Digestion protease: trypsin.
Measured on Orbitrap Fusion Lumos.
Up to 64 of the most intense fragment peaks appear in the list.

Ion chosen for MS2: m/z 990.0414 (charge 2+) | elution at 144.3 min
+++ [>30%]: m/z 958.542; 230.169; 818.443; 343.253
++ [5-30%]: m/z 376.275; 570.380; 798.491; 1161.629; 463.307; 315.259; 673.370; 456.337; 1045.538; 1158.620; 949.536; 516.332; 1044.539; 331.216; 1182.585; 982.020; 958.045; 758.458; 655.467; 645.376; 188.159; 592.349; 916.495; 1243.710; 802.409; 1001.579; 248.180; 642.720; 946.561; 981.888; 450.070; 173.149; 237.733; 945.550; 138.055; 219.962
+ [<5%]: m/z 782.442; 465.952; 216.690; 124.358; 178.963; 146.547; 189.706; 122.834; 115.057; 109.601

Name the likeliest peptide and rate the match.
{"[TMT6plex]-LINIDFTDPEESK[TMT6plex]": "99%"}

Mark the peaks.
  376.275 y1
  463.307 y2
  592.349 y3
  818.443 y5
  343.253 b1
  456.337 b2
  570.380 b3
  798.491 b5
  945.550 b6
  1161.629 b8
  315.259 a1
  230.169 cleaved tag
  946.561 b6 13C

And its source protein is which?
Prolyl endopeptidase (PREP, A0ABI7VX42), residues 334 to 346.

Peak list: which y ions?
y1, y2, y3 and y5.

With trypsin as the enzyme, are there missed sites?
Count: 0.